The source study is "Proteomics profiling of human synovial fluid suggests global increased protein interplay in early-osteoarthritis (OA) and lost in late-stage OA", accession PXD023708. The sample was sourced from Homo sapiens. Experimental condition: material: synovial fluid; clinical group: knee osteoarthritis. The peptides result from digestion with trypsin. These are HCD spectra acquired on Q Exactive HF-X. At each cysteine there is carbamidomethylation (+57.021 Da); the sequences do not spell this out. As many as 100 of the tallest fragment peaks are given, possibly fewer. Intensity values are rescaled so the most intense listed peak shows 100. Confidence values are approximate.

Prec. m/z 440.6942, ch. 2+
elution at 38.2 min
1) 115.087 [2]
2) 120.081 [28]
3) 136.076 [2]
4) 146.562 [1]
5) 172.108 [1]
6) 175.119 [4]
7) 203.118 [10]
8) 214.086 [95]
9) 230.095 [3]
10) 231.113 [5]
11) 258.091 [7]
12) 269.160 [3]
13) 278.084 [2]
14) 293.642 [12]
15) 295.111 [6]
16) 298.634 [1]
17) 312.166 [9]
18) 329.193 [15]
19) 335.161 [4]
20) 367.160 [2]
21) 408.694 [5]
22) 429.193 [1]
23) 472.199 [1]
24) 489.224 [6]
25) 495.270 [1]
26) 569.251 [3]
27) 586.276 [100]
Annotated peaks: {"y1 +R": 175.119, "y4 +GCP": 489.224, "y5 +P": 586.276, "y5++": 293.642, "b2 +M[+15.9949]F": 295.111, "y4-NH3": 472.199, "y5-NH3": 569.251, "b2-CH4SO": 231.113, "parent-CH4SO++": 408.694, "internal-CP-CO": 230.095, "internal-CP": 258.091, "Imm-F": 120.081}
Candidates:
1. M[+15.9949]FPGCPR: strong, 90%
Modifications: oxidation on M1
Chemical formula: C37H57N11O10S2
Monoisotopic mass: 879.3731 Da
Explained intensity: 55%
Bond coverage: 3 of 6
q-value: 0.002
From protein: Coagulation factor V (F5, P12259)
Order not fixed by the main ion series: M1-F2, G4-P6